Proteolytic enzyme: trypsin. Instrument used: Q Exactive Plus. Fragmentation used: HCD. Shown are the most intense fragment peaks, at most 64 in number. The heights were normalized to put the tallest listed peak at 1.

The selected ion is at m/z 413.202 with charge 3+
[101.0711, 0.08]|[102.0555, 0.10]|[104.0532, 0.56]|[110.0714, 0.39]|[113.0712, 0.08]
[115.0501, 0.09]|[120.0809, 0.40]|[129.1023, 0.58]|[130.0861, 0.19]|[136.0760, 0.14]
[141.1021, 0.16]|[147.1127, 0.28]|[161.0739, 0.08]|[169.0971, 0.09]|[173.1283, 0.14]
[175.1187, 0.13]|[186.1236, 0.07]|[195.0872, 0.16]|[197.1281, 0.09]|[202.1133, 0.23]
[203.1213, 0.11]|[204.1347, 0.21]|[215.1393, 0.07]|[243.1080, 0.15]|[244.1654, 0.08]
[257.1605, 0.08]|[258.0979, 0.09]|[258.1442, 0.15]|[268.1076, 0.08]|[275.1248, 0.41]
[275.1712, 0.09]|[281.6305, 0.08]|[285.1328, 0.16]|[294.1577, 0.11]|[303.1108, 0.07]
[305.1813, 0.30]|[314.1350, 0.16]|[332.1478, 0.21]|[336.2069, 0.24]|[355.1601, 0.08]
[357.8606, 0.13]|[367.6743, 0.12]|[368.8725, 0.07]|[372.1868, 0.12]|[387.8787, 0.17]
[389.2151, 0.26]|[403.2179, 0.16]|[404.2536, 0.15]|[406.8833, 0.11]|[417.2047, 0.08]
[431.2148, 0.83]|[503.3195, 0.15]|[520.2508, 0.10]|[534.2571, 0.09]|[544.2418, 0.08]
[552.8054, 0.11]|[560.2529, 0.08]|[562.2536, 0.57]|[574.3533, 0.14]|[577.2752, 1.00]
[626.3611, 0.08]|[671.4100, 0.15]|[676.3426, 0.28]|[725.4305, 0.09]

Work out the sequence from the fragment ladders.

The precursor ion at m/z 413.202 carries charge 3+, so its neutral mass is 1236.584 Da.

y-ion ladder, read starting at the C-terminus, from H2O plus a proton (19.018):
y1 147.1127: +128.0949 = K
y2 275.1712: +128.0585 = Q
y3 389.2151: +114.0439 = N
y4 520.2508: +131.0357 = M
y5 577.2752: +57.0244 = G
y6 676.3426: +99.0674 = V
Gap between the last y ion and the whole peptide (MH+): 561.25 = an unassigned stretch

Here is the b series, read from the N-terminus and starting from a proton (1.007):
b2 275.1248: +274.1175 = a mass that would fit H + H
b3 332.1478: +57.0230 = G
b4 431.2148: +99.0670 = V
b5 562.2536: +131.0388 = M

Sequence with mass gaps: [gap 274.1175]GVMVGMNQK.

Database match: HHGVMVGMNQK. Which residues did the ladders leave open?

274.1175 = HH (calculated 274.118)
Its calculated mass is 1236.586 Da, and the precursor gives 1236.584.

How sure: 0.99
Fragment annotation:
101.0711 imm. Q
104.0532 imm. M
110.0714 imm. H
129.1023 y1-18
130.0861 y1-17
147.1127 y1
195.0872 HG internal
243.1080 NQ internal
257.1605 y2-18
258.1442 y2-17
275.1248 b2
275.1712 y2
281.6305 b5^2
294.1577 HGV internal
303.1108 GMN internal
314.1350 b3-18
332.1478 b3
372.1868 y3-17
389.2151 y3
403.2179 a4
431.2148 b4
520.2508 y4
534.2571 a5
544.2418 b5-18
560.2529 y5-17
562.2536 b5
577.2752 y5
676.3426 y6